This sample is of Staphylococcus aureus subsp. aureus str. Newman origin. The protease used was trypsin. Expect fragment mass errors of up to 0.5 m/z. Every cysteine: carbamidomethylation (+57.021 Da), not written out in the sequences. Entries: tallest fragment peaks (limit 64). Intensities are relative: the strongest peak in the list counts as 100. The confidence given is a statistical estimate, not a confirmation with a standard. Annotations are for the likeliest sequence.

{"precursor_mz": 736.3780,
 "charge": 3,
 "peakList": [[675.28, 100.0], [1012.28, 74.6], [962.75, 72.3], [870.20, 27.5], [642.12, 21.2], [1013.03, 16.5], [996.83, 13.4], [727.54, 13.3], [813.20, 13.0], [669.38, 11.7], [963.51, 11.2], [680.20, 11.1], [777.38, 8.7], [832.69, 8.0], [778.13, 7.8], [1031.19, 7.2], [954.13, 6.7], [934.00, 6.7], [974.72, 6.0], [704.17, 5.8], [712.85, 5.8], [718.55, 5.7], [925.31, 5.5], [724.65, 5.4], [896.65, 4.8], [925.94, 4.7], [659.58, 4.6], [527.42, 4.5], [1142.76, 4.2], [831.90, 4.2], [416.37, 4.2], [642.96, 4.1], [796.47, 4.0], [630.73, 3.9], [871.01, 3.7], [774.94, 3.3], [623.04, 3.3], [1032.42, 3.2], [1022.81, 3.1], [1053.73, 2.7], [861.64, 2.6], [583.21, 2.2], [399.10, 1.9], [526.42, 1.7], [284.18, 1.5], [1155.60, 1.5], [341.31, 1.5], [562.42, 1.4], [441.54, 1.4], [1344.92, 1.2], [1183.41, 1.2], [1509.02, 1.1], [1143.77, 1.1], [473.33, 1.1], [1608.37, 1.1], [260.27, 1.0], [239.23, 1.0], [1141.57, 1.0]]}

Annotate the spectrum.
284.18 = b3 | 416.37 = y4 | 527.42 = y10²⁺ | 623.04 = y17³⁺ | 642.12 = y18³⁺ | 659.58 = y6 | 669.38 = y19-H2O³⁺ or y19-NH3³⁺ | 675.28 = y19³⁺ | 704.17 = y13²⁺ | 712.85 = y20³⁺ | 774.94 = b15²⁺ | 777.38 = y14²⁺ | 796.47 = y7 | 813.20 = y15²⁺ | 870.20 = y16²⁺ | 896.65 = b17²⁺ | 934.00 = y17²⁺ | 962.75 = y18²⁺ | 974.72 = b19²⁺ | 1012.28 = y19²⁺ | 1031.19 = b20²⁺ | 1053.73 = y10

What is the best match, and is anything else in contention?
AIVGQNAFSHESGIHQDGVLK
Confidence: 0.99
Lower-ranked matches: none

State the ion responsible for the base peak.
The peak at m/z 675.28 belongs to y19³⁺, i.e. the last 19 residues (VGQNAFSHESGIHQDGVLK), charge 3+.

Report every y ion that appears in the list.
y4, y6, y7, y10, y13, y14, y15, y16, y17, y18, y19 and y20.

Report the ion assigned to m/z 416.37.
That peak, m/z 416.37, is y4: the last 4 residues (GVLK), charge 1+.